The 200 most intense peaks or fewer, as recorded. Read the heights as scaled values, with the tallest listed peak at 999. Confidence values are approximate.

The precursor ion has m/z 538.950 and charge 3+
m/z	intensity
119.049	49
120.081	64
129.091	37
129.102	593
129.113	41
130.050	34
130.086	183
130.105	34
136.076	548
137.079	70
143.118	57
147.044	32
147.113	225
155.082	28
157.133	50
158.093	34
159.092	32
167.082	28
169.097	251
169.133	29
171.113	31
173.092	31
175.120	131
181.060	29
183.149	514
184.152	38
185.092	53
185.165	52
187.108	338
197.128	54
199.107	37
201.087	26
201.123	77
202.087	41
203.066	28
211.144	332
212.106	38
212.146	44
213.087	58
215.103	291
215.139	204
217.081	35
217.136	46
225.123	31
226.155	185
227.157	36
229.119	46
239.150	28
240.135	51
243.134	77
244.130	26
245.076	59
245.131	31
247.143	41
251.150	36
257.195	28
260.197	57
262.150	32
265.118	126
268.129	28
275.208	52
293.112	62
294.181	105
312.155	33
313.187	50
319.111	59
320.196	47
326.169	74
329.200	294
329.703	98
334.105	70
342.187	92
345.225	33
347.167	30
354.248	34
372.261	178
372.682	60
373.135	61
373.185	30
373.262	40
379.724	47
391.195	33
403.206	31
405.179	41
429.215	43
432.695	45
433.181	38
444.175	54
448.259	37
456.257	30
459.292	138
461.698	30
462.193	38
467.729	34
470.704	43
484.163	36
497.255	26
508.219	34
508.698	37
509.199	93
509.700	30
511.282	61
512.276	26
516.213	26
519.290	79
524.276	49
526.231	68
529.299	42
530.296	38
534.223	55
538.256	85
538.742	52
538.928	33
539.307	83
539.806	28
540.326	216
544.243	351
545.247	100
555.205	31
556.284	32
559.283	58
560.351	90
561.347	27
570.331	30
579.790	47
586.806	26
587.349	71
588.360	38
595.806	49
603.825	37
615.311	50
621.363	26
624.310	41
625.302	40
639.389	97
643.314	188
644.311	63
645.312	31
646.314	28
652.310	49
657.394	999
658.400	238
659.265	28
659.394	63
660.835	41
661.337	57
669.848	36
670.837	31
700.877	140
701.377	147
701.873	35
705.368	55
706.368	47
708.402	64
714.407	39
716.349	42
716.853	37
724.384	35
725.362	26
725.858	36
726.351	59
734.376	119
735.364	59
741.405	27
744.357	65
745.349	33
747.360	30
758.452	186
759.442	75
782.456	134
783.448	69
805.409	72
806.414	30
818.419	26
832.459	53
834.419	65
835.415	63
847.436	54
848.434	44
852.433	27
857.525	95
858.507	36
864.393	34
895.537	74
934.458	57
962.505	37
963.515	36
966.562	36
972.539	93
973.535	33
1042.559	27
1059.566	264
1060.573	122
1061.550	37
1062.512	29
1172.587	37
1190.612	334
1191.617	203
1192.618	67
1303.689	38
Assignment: VDPIMSDVTPTSPKK (near certain)
Modifications: none
Cleavages seen: 11 of 14
Taxon: Mus musculus
Observed mass: 1613.828 Da
Peak annotations: 147.113: y1; 275.208: y2; 372.261: y3; 459.292: y4; 657.394: y6; 329.200: y6++; 379.724: y7++; 972.539: y9; 1059.566: y10; 1190.612: y11; 595.806: y11++; 1303.689: y12; 700.877: y13++; 215.103: b2; 312.155: b3; 556.284: b5; 643.314: b6; 129.102: y1-H2O; 130.086: y1-NH3; 257.195: y2-H2O; 354.248: y3-H2O; 639.389: y6-H2O; 320.196: y6-H2O++; 1172.587: y11-H2O; 586.806: y11-H2O++; 625.302: b6-H2O; 725.858: b14-H2O++; 726.351: b14-NH3++; 187.108: a2; 313.187: int(SPK); 326.169: int(DPI); 334.105: int(MSD); 342.187: int(PIM); 429.215: int(PIMS); 544.243: int(PIMSD); 329.703: y6++ iso1; 545.247: int(PIMSD) iso1; 644.311: b6 iso1; 645.312: b6 iso2; 658.400: y6 iso1; 701.377: y13++ iso1; 701.873: y13++ iso2; 973.535: y9 iso1; 1060.573: y10 iso1; 1191.617: y11 iso1; 1192.618: y11 iso2

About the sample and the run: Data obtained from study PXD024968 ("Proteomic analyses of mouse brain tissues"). The sample comes from Mus musculus. Digestion protease: trypsin. How were the spectra acquired? On Q Exactive HF, using HCD.